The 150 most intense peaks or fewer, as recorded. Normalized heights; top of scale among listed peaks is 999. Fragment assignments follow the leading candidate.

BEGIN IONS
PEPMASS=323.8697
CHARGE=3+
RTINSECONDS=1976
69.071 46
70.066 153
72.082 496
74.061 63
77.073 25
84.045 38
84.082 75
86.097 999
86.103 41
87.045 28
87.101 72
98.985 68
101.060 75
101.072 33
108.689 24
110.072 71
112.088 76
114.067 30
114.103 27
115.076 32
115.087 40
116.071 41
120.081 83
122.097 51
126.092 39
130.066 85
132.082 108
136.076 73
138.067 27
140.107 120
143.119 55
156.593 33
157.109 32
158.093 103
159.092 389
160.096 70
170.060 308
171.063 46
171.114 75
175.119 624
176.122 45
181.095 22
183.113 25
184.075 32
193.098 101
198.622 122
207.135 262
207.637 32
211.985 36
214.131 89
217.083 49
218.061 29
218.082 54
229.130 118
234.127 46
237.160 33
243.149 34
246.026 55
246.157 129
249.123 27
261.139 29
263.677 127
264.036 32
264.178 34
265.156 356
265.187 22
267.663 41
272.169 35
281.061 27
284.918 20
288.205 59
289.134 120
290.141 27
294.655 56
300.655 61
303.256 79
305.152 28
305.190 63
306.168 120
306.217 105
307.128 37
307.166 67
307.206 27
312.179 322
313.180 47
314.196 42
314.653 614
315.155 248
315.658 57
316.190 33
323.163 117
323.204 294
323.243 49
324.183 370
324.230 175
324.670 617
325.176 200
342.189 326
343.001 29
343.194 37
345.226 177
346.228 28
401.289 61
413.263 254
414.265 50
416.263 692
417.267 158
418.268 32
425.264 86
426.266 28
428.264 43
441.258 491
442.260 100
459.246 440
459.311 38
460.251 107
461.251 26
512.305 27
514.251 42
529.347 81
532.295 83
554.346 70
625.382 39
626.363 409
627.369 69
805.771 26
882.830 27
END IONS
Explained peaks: 175.119 (y1 +R), 246.157 (y2 +A), 345.226 (y3 +V), 416.263 (y4 +A), 529.347 (y5 +I), 214.131 (b2 +GR), 342.189 (b3 +Q), 441.258 (b4 +V), 554.346 (b5 +I), 625.382 (b6 +A), 157.109 (y1-H2O), 158.093 (y1-NH3), 229.130 (y2-NH3), 314.196 (a3), 413.263 (a4), 72.082 (immonium V), 84.045 (immonium Q-NH3), 86.097 (immonium L/I), 101.072 (immonium Q), 112.088 (immonium R-NH3), 87.101 (immonium L/I iso1), 176.122 (y1 iso1), 343.194 (b3 iso1), 346.228 (y3 iso1), 414.265 (a4 iso1), 417.267 (y4 iso1), 418.268 (y4 iso2), 442.260 (b4 iso1)
ID: GRQVIAVAR
Conf.: very strong
Modified residues: none
Theoretical neutral mass: 968.5879 Da
Cleavages seen: 7 of 8

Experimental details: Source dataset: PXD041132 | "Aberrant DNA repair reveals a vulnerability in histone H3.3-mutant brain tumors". Source organism: Homo sapiens. Experimental condition: strain: U2OS; material: cells (histone gel bands from total extract). Proteins were proteolysed with trypsin. Instrument: Q Exactive HF (fragmentation by HCD).